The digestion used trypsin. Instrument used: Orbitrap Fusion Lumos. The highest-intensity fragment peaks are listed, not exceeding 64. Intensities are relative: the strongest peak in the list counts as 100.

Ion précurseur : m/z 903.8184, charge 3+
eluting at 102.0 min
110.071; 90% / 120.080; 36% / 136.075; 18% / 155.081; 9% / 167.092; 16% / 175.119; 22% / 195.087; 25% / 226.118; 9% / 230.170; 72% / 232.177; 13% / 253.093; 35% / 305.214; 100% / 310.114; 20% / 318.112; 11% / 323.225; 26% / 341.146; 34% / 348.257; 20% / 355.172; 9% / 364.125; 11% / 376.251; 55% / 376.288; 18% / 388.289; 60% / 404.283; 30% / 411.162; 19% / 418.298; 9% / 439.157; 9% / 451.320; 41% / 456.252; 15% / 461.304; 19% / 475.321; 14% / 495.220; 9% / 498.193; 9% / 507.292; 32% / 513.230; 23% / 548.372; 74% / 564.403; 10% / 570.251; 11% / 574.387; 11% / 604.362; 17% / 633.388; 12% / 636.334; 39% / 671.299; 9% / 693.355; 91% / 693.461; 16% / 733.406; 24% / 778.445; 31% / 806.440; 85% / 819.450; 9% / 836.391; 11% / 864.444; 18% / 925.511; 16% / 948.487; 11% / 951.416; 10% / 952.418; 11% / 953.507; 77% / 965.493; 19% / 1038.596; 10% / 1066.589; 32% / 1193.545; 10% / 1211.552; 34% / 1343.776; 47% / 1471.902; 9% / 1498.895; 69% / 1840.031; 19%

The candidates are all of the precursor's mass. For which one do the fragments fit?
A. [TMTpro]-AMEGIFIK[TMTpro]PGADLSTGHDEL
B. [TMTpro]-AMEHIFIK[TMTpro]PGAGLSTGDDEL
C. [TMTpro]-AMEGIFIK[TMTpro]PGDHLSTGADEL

[TMTpro]-AMEGIFIK[TMTpro]PGADLSTGHDEL, choice A. Matched b and y ions stand at 12 for A, 3 for B and 9 for C.

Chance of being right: 0.99
Fragment annotation: {"y4": 513.230, "y5": 570.251, "y6": 671.299, "y12": 1211.552, "b1": 376.251, "b2": 507.292, "b3": 636.334, "b4": 693.355, "b5": 806.440, "b6": 953.507, "b7": 1066.589, "b8": 1498.895, "y4-H2O": 495.220, "y12-H2O": 1193.545, "a1": 348.257, "a5": 778.445, "a6": 925.511, "a7": 1038.596, "int PG": 155.081, "int GH-CO": 167.092, "int GH": 195.087, "int PGA": 226.118, "int HD": 253.093, "int GHD": 310.114, "int MEG": 318.112, "int PGAD": 341.146, "int TGHD": 411.162, "int GHDE": 439.157, "int FIK[TMTpro]": 693.461, "immonium H": 110.071, "immonium F": 120.080, "whole tag": 305.214}